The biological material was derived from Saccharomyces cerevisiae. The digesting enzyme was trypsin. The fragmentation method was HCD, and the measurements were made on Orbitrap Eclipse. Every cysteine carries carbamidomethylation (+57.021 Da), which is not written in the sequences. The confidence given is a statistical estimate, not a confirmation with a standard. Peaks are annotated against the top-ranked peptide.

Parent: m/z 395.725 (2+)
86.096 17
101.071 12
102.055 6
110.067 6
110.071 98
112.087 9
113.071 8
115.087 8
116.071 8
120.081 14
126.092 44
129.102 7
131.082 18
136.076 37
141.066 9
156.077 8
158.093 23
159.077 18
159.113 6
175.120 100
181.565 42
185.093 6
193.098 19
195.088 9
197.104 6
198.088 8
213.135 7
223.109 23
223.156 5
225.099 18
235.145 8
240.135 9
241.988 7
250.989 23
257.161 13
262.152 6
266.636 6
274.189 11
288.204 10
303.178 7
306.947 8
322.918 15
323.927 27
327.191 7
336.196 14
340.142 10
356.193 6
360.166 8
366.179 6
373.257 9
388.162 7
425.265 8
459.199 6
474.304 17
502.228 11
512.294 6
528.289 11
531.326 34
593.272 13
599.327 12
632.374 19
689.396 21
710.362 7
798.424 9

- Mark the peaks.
  175.12	y(1)
274.19	y(2)
373.26	y(3)
474.30	y(4)
531.33	y(5)
632.37	y(6)
689.40	y(7)
159.08	b(2)
158.09	y(1)-17
257.16	y(2)-17
336.20	y(7)-18(2+)
141.07	b(2)-18
131.08	a(2)
112.09	R-17 immonium

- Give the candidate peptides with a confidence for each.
  TGTGTVVR
Certainty: secure, 99%
Probably co-isolated: HSYAQSSHIR (3+, m/z 395.86): b(2) 225.10, y(2) 288.20, b(3) 388.16, y(3) 425.27, b(4) 459.20, y(4) 512.29, y(5) 599.33, y(7) 798.42